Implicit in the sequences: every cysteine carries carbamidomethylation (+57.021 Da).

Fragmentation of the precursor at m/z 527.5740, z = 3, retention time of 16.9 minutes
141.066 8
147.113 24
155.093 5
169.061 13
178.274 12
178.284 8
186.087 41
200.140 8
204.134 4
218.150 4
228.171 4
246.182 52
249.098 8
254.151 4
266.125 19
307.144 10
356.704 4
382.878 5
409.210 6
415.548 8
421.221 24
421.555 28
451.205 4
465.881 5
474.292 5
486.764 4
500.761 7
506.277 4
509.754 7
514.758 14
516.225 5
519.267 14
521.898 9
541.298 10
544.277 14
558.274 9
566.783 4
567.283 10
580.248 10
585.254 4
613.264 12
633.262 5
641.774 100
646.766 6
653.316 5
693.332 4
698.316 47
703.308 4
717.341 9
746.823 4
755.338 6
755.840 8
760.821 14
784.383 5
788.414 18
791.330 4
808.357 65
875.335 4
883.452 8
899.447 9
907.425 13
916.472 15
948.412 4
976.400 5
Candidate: ANIGGHRSSCSFCK - 0.99
Modified residues: only the fixed ones; Chemical formula: C63H101N23O21S2; Precursor mass error: +1.1 ppm; Intensity explained: 36%; Backbone bonds with an ion: 8 of 13
What each peak is: 147.113: y1; 307.144: y2; 875.335: y7; 516.225: y8^2; 613.264: y10^2; 641.774: y11^2; 698.316: y12^2; 465.881: y12^3; 755.338: y13^2; 186.087: b2; 633.262: y11-NH3^2; 746.823: y13-NH3^2; 169.061: b2-NH3; 521.898: precursor-NH3^3; 755.840: y13^2 isotope
Another precursor seems to contribute: HQNAELDVK, 2+, precursor 527.27. Ions: 246.182: y2; 266.125: b2; 451.205: b4; 474.292: y4; 580.248: b5; 693.332: b6; 788.414: y7; 808.357: b7; 907.425: b8; 916.472: y8

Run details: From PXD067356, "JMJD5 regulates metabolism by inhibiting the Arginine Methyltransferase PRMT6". Species listed for the study: Homo sapiens and Mus musculus. Recorded for this sample: genotype: JMJD5 wild type. Enzymatic digestion was performed using trypsin. Recorded with HCD fragmentation (instrument: Orbitrap Fusion Lumos).